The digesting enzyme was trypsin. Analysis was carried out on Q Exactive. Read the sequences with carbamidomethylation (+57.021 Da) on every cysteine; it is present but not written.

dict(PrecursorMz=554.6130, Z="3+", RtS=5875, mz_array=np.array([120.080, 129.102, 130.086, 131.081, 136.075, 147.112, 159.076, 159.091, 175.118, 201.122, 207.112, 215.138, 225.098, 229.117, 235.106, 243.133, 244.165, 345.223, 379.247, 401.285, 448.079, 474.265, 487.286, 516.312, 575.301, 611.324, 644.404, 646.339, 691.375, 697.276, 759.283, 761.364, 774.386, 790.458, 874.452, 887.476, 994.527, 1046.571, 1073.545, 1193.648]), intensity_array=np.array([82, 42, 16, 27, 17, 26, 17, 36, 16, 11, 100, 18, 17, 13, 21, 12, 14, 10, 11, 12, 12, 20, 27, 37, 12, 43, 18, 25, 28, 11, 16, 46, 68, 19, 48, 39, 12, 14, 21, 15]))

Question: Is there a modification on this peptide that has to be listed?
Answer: No reportable modification.

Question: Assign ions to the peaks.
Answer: a2 = 131.081, Y immonium = 136.075, b2 = 159.076, W immonium = 159.091, y1 = 175.118, a3 = 244.165, y3 = 345.223, y4 = 474.265, y5 = 611.324, y6 = 774.386, y7 = 887.476, y8 = 1073.545

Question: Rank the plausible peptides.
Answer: SALESTWLYHEIGR, very strong, 99%

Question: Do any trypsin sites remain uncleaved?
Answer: No site was missed.

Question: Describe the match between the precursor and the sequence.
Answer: The calculated m/z is 554.6142, so the error is -2.3 ppm.

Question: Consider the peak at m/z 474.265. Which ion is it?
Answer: The signal at m/z 474.265 is annotated y4: the last 4 residues (EIGR), charge 1+.

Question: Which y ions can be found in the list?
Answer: y1, y3, y4, y5, y6, y7 and y8.